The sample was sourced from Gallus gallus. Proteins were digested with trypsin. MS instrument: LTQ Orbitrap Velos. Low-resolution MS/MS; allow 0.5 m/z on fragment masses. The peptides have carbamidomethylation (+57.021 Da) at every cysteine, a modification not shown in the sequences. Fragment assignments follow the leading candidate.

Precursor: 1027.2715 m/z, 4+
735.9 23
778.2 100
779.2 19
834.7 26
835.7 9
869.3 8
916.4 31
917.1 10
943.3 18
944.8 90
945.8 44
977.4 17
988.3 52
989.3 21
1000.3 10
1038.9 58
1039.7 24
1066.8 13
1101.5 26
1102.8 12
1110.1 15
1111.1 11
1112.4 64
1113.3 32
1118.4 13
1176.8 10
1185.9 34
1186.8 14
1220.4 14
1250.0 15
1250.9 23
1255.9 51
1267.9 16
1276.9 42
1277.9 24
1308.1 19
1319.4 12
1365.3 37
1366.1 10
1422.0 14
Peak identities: 1101.5: y(10); 834.7: y(15)^2; 944.8: y(17)^2; 988.3: y(18)^2; 1038.9: y(19)^2; 1112.4: y(20)^2; 1185.9: y(21)^2; 1308.1: y(23)^2; 869.3: b(16)^2; 1110.1: b(20)^2; 1220.4: b(22)^2; 1276.9: b(23)^2; 1176.8: y(21)-H2O^2; 778.2: y(14)^2 or b(8)-H2O; 1066.8: b(19)^2 or y(28)^3
Top hit: SDPATRPAINELLNDEFFTSGYIPSRLPTSCLTVAPR (good, 90%)
PTMs: only the fixed ones | Molecular formula: C181H285N49O58S | Matched intensity: 53% | Cleavages seen: 9 of 36 | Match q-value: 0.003 | Measured neutral mass: 4105.057 Da | Order taken from the database: S1-N14, D15-E16, G21-Y22, P24-L27, P28-R37